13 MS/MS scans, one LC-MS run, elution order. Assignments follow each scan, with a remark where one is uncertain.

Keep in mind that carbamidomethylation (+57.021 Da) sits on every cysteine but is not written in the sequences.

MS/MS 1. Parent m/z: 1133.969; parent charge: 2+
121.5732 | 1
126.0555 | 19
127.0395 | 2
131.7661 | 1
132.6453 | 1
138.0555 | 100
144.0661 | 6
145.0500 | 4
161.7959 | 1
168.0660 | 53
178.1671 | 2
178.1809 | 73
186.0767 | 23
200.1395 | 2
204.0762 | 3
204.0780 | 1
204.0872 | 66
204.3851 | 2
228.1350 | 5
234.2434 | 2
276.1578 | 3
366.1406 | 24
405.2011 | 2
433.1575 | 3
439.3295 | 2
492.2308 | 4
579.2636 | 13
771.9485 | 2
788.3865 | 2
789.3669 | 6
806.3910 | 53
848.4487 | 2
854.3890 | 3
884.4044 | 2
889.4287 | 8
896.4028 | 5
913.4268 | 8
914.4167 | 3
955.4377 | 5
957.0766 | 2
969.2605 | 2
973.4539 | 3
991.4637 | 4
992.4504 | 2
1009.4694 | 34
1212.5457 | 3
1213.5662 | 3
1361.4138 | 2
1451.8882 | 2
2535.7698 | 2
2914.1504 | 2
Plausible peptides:
- N[Glycan:HexNAc4Hex4]ISSEEK (90%)
Calculated mass: 2265.9106 Da
Intensity explained: 68%
Cleavages seen: 4 of 6
Order not fixed by the main ion series: N1-I2, E6-K7
Peak identities:
138.0555  oxonium HexNAc fragment
144.0661  oxonium HexNAc fragment
168.0660  oxonium HexNAc-2H2O
186.0767  oxonium HexNAc-H2O
200.1395  a2
204.0872  oxonium HexNAc
228.1350  b2
276.1578  y2
366.1406  oxonium HexHexNAc
405.2011  y3
433.1575  int SSEE
492.2308  y4
579.2636  y5
806.3910  Y0
1009.4694  Y1
1212.5457  Y2

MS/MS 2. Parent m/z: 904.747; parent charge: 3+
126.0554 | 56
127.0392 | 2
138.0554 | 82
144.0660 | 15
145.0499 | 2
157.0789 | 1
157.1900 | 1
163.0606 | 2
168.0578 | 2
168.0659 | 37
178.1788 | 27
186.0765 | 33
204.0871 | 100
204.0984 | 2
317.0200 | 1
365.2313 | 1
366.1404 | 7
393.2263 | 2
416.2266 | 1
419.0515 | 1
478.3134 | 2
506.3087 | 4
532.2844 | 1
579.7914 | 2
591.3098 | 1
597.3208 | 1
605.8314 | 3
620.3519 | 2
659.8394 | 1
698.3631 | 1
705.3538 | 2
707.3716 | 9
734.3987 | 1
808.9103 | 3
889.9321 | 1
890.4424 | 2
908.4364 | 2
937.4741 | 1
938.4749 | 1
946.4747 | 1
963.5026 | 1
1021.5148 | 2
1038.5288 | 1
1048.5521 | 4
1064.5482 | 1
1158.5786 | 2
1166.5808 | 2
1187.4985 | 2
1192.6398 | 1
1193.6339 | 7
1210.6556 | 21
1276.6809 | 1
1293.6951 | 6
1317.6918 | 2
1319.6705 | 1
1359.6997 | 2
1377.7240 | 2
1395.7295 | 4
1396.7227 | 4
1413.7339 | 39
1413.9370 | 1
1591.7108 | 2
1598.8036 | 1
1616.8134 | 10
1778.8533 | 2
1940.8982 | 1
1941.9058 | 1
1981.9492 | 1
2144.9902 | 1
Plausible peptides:
- VGVHIN[Glycan:HexNAc5Hex3]NTQTK (90%)
Calculated mass: 2711.2019 Da
Intensity explained: 70%
Cleavages seen: 6 of 10
Protein's organism: Mus musculus
Order not fixed by the main ion series: V1-H4, T8-Q9
Peak identities:
138.0554  oxonium HexNAc fragment
144.0660  oxonium HexNAc fragment
168.0659  oxonium HexNAc-2H2O
186.0765  oxonium HexNAc-H2O
204.0871  oxonium HexNAc
365.2313  a4
366.1404  oxonium HexHexNAc
393.2263  b4
478.3134  a5
506.3087  b5
591.3098  y5
605.8314  Y0(2+)
620.3519  b6
705.3538  y6
707.3716  Y1(2+)
734.3987  b7
808.9103  Y2(2+)
889.9321  Y3(2+)
938.4749  y8-17
946.4747  b9-17
963.5026  b9
1064.5482  b10
1210.6556  Y0
1413.7339  Y1
1616.8134  Y2
1778.8533  Y3

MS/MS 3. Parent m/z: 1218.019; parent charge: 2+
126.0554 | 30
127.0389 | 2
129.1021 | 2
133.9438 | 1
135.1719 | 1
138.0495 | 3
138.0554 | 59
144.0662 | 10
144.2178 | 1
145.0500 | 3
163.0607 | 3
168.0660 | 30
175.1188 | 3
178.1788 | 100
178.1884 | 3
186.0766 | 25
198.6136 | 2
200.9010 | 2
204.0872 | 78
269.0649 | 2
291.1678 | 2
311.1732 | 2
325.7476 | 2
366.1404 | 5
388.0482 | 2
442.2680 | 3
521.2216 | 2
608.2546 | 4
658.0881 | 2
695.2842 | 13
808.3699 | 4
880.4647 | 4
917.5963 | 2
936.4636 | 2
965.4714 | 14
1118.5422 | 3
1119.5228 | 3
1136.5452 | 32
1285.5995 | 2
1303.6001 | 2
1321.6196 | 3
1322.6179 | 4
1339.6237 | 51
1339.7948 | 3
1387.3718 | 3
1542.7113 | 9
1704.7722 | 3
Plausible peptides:
- ITN[Glycan:HexNAc4Hex3]ISSDDSGK (90%)
Calculated mass: 2434.0117 Da
Intensity explained: 62%
Cleavages seen: 5 of 10
Order not fixed by the main ion series: I1-N3, S9-K11
Peak identities:
129.1021  y1-18
138.0554  oxonium HexNAc fragment
144.0662  oxonium HexNAc fragment
168.0660  oxonium HexNAc-2H2O
186.0766  oxonium HexNAc-H2O
204.0872  oxonium HexNAc
291.1678  y3
311.1732  b3-18
366.1404  oxonium HexHexNAc
442.2680  b4
521.2216  y5
608.2546  y6
695.2842  y7
808.3699  y8
1136.5452  Y0
1339.6237  Y1
1542.7113  Y2
1704.7722  Y3

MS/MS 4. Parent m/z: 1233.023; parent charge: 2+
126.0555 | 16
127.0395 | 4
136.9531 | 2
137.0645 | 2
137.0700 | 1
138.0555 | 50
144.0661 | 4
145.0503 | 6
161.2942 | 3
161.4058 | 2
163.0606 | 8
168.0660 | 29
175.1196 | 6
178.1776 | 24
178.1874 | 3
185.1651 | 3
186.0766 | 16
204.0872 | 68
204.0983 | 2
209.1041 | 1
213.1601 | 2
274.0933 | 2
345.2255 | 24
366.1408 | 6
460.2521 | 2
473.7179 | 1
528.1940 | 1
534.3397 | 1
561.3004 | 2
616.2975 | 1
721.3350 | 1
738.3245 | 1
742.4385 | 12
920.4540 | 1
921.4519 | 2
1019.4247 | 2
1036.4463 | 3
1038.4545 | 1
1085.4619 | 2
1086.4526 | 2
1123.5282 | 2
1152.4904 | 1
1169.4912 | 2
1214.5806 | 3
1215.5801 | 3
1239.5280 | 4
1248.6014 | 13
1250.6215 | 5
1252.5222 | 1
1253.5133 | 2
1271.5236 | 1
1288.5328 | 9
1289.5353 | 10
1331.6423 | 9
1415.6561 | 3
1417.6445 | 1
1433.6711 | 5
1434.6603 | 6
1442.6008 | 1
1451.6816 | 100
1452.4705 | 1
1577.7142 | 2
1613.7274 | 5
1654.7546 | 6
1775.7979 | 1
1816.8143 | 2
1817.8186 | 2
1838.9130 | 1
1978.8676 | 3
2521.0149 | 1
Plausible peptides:
- IVSNNCTDGLR with an N-glycan of composition HexNAc2Hex5 (+1216.423 Da); the site is not settled (90%)
Peak identities:
138.0555  oxonium HexNAc fragment
144.0661  oxonium HexNAc fragment
168.0660  oxonium HexNAc-2H2O
175.1196  y1
185.1651  a2
186.0766  oxonium HexNAc-H2O
204.0872  oxonium HexNAc
213.1601  b2
345.2255  y3
366.1408  oxonium HexHexNAc
460.2521  y4
528.1940  oxonium Hex2HexNAc
561.3004  y5
721.3350  y6
1019.4247  y9-17
1036.4463  y9
1248.6014  Y0
1451.6816  Y1
1654.7546  Y2
1816.8143  Y3
1817.8186  Y3 isotope
1978.8676  Y4

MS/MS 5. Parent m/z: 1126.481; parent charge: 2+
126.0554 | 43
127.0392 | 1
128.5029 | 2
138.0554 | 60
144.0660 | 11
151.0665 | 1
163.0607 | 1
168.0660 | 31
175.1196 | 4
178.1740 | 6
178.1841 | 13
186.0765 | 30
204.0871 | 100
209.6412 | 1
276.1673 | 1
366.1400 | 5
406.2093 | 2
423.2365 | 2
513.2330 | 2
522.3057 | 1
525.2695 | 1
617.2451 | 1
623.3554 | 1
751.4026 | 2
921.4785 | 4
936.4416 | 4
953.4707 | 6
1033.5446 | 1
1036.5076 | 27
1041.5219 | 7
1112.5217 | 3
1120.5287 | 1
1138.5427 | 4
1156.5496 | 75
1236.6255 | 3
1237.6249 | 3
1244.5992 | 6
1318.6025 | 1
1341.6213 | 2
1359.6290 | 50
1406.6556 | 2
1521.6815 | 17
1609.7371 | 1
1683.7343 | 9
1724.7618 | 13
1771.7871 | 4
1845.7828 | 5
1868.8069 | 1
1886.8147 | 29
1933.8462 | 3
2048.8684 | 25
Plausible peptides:
- DN[Glycan:HexNAc4Hex3]TTVFTR (90%)
Calculated mass: 2250.9374 Da
Intensity explained: 66%
Cleavages seen: 5 of 7
Order not fixed by the main ion series: D1-T3
Peak identities:
138.0554  oxonium HexNAc fragment
144.0660  oxonium HexNAc fragment
168.0660  oxonium HexNAc-2H2O
175.1196  y1
186.0765  oxonium HexNAc-H2O
204.0871  oxonium HexNAc
276.1673  y2
366.1400  oxonium HexHexNAc
406.2093  y3-17
423.2365  y3
513.2330  b5-18
522.3057  y4
623.3554  y5
953.4707  Y0
1156.5496  Y1
1359.6290  Y2
1521.6815  Y3
1683.7343  Y4
1845.7828  Y5

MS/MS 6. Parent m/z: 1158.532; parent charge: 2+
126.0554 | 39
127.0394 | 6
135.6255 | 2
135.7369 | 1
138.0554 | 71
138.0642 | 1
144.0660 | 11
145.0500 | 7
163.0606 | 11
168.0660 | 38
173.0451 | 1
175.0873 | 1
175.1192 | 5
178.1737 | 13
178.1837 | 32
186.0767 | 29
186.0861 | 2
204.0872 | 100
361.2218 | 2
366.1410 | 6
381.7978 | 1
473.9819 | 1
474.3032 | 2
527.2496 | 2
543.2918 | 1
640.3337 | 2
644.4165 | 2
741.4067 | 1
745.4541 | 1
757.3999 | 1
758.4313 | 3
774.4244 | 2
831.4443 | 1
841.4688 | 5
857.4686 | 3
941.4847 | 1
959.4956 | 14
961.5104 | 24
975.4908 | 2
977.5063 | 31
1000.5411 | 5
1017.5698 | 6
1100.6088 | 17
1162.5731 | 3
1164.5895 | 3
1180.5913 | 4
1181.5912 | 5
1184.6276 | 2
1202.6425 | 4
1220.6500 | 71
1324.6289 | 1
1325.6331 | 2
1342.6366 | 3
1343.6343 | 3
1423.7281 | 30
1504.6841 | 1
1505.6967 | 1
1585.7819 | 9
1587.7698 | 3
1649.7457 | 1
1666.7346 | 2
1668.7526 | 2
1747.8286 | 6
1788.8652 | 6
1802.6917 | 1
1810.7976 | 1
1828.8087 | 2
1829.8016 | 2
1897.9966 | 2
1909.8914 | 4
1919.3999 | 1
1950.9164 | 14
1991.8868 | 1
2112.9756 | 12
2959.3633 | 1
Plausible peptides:
- AN[Glycan:HexNAc4Hex3]STGILSVR (90%)
Calculated mass: 2315.0374 Da
Intensity explained: 56%
Cleavages seen: 6 of 9
Order not fixed by the main ion series: A1-N2, G5-I6, S8-V9
Peak identities:
138.0554  oxonium HexNAc fragment
144.0660  oxonium HexNAc fragment
168.0660  oxonium HexNAc-2H2O
175.1192  y1
186.0767  oxonium HexNAc-H2O
186.0861  b2
204.0872  oxonium HexNAc
361.2218  y3
366.1410  oxonium HexHexNAc
474.3032  y4
527.2496  b6-17
640.3337  b7-17
644.4165  y6
745.4541  y7
1017.5698  Y0
1220.6500  Y1
1423.7281  Y2
1585.7819  Y3
1747.8286  Y4
1909.8914  Y5

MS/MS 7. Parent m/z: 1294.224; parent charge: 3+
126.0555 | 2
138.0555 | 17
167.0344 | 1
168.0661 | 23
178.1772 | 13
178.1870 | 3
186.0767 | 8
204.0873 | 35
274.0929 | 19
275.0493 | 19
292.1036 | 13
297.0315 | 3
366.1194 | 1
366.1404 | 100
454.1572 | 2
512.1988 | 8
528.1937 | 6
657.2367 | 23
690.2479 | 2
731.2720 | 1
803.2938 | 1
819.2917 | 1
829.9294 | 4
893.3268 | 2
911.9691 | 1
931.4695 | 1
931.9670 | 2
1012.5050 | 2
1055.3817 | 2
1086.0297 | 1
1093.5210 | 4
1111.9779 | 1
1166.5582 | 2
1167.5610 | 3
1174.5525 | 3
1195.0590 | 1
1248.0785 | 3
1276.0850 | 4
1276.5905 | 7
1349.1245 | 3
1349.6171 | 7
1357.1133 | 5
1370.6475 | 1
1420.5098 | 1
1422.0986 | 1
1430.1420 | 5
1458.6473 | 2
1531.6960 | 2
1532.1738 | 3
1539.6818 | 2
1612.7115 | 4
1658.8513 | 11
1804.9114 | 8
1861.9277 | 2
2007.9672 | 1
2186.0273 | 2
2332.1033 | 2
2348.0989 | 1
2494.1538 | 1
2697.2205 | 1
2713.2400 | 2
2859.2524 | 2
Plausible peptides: unassigned

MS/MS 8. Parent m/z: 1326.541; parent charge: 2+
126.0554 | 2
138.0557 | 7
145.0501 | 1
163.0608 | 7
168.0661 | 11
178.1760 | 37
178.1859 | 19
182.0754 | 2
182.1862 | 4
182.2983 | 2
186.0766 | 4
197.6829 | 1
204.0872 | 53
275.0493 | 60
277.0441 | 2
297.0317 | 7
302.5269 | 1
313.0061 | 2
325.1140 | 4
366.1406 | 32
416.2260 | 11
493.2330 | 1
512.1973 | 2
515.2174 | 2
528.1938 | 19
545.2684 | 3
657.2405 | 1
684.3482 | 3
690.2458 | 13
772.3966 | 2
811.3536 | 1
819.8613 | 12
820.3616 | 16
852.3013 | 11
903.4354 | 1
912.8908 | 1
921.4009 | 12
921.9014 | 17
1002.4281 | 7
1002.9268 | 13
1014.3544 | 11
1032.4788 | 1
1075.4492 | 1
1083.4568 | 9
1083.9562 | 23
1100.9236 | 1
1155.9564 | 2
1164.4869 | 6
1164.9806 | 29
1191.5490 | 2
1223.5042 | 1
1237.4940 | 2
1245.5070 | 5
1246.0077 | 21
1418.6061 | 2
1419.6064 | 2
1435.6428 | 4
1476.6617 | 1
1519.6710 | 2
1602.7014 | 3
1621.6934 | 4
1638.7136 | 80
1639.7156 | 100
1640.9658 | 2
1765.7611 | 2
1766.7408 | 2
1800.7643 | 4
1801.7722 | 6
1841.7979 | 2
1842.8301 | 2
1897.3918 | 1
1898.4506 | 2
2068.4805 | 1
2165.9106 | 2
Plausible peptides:
- M[Oxidation]NGTEMNLEPGSR with an N-glycan of about 1200 Da, composition not settled (90%)
Peak identities:
138.0557  oxonium HexNAc fragment
168.0661  oxonium HexNAc-2H2O
186.0766  oxonium HexNAc-H2O
204.0872  oxonium HexNAc
366.1406  oxonium HexHexNAc
416.2260  y4
512.1973  oxonium HexHexNAcFuc
528.1938  oxonium Hex2HexNAc
545.2684  y5
772.3966  y7
903.4354  y8
1002.4281  Y2+Fuc(2+)
1002.9268  Y2+Fuc(2+) isotope
1032.4788  y9
1800.7643  Y1+Fuc
1801.7722  Y1+Fuc isotope

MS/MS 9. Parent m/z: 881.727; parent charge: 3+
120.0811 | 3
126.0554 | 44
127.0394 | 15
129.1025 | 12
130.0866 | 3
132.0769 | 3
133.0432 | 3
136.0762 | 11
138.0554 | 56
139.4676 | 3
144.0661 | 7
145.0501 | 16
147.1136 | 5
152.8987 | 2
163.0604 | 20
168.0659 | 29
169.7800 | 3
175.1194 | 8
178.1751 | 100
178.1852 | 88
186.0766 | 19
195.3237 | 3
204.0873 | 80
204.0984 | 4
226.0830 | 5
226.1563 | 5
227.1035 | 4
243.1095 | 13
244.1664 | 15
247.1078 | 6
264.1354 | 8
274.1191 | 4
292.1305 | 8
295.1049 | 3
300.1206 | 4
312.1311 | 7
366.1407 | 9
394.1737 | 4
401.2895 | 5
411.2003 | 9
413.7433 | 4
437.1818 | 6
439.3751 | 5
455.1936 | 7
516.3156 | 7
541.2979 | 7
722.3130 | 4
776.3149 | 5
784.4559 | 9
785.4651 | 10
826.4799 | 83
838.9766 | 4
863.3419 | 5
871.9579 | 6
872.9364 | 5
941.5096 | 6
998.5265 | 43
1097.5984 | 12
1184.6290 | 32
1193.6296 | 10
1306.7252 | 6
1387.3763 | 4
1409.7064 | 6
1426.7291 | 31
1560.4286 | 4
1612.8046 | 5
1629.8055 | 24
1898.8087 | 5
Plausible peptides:
- N[Glycan:HexNAc2Hex5]QSVGDPNVDLIR (90%)
Calculated mass: 2642.1441 Da
Intensity explained: 49%
Cleavages seen: 8 of 12
Protein's organism: Mus musculus
Order not fixed by the main ion series: N1-Q2, P7-V9
Peak identities:
138.0554  oxonium HexNAc fragment
144.0661  oxonium HexNAc fragment
168.0659  oxonium HexNAc-2H2O
175.1194  y1
186.0766  oxonium HexNAc-H2O
204.0873  oxonium HexNAc
226.0830  b2-17
243.1095  b2
312.1311  b3-18
366.1407  oxonium HexHexNAc
401.2895  y3
411.2003  b4-18
413.7433  y7(2+)
516.3156  y4
826.4799  y7
941.5096  y8
998.5265  y9
1097.5984  y10
1184.6290  y11
1426.7291  Y0
1629.8055  Y1

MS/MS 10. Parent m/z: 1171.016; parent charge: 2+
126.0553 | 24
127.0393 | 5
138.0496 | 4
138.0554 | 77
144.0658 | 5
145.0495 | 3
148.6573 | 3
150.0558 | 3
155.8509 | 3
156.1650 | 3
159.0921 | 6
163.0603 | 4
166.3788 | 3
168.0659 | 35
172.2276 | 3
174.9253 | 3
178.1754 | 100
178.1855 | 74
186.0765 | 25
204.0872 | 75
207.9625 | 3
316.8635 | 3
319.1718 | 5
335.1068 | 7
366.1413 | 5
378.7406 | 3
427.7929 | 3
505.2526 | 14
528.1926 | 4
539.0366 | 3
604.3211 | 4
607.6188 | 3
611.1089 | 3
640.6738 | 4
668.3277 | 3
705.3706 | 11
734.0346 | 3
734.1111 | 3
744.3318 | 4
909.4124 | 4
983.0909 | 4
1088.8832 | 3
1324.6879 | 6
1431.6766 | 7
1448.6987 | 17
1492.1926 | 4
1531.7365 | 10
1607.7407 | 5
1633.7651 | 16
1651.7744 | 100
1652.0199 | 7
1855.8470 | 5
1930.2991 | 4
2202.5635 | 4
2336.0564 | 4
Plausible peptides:
- ETWNNVTVWGSR carrying about 892 Da of N-glycan of unsettled composition (90%)
Peak identities:
138.0554  oxonium HexNAc fragment
144.0658  oxonium HexNAc fragment
159.0921  imm W
168.0659  oxonium HexNAc-2H2O
186.0765  oxonium HexNAc-H2O
204.0872  oxonium HexNAc
319.1718  y3
366.1413  oxonium HexHexNAc
505.2526  y4
528.1926  oxonium Hex2HexNAc
604.3211  y5
705.3706  y6
744.3318  b6
1448.6987  Y0
1651.7744  Y1

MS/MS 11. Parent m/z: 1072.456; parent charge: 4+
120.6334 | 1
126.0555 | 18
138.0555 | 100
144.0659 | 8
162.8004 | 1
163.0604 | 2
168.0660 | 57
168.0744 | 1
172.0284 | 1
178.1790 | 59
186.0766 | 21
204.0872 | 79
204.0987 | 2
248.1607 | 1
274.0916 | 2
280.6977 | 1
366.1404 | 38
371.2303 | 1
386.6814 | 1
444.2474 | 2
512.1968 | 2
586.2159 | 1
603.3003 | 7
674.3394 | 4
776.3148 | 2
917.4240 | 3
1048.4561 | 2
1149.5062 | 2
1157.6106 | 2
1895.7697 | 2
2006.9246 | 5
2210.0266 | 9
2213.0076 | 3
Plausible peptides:
- AVISMLNETMNEAPEETK with an N-glycan of about 2280 Da, composition not settled (90%)
Peak identities:
138.0555  oxonium HexNAc fragment
144.0659  oxonium HexNAc fragment
168.0660  oxonium HexNAc-2H2O
186.0766  oxonium HexNAc-H2O
204.0872  oxonium HexNAc
248.1607  y2
366.1404  oxonium HexHexNAc
371.2303  b4
512.1968  oxonium HexHexNAcFuc
603.3003  y5
674.3394  y6
917.4240  y8
1048.4561  y9
1149.5062  y10
2006.9246  Y0
2210.0266  Y1

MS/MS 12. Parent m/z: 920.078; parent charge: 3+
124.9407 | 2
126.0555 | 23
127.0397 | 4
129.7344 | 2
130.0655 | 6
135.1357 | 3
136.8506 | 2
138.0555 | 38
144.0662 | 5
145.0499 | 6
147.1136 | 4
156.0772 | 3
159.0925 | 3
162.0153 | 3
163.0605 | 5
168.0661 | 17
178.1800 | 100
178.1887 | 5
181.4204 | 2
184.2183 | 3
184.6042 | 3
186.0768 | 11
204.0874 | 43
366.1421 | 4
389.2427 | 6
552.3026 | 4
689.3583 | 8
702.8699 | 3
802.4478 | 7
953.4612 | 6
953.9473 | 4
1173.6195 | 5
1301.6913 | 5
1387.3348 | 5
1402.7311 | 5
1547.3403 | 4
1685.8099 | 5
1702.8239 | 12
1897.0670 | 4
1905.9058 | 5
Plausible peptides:
- DN[Glycan:HexNAc2Hex4]ATQEEILHYLEK as its M+1 isotope (90%)
Calculated mass: 2756.1910 Da
Intensity explained: 50%
Cleavages seen: 8 of 13
Protein's organism: Mus musculus
Order not fixed by the main ion series: D1-A3, E6-I8, L12-E13
Peak identities:
130.0655  y2-17(2+)
138.0555  oxonium HexNAc fragment
144.0662  oxonium HexNAc fragment
147.1136  y1
168.0661  oxonium HexNAc-2H2O
186.0768  oxonium HexNAc-H2O
204.0874  oxonium HexNAc
366.1421  oxonium HexHexNAc
389.2427  y3
552.3026  y4
689.3583  y5
802.4478  y6
953.4612  Y1(2+)
1173.6195  y9
1301.6913  y10
1402.7311  y11
1702.8239  Y0
1905.9058  Y1

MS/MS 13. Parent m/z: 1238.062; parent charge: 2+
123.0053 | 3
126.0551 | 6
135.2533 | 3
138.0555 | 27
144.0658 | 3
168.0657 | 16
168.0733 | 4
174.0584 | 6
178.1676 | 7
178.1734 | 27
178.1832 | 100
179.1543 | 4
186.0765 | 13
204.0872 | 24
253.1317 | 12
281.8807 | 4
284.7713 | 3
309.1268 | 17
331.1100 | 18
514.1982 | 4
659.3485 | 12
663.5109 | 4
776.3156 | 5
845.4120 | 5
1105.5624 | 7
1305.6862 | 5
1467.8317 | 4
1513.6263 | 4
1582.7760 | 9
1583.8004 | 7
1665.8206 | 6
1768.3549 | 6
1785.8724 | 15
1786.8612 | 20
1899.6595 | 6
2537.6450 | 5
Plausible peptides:
- N[Glycan:HexNAc2Hex3]YSIFLADINQER (90%)
Calculated mass: 2474.0959 Da
Intensity explained: 37%
Cleavages seen: 4 of 12
Protein's organism: Mus musculus
Order not fixed by the main ion series: N1-Y2, S3-I4, F5-L6, A7-D8, I9-R13
Peak identities:
138.0555  oxonium HexNAc fragment
144.0658  oxonium HexNAc fragment
168.0657  oxonium HexNAc-2H2O
186.0765  oxonium HexNAc-H2O
204.0872  oxonium HexNAc
659.3485  y5
845.4120  y7
1105.5624  y9
1305.6862  y11
1582.7760  Y0
1785.8724  Y1
1786.8612  Y1 isotope

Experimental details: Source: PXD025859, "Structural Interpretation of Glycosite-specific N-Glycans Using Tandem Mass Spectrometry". Experimental condition: organism: Mus musculus; material: brain; treatment: fucosidase. The proteins were cleaved with trypsin. Instrument = Orbitrap Fusion Lumos; fragmentation = HCD.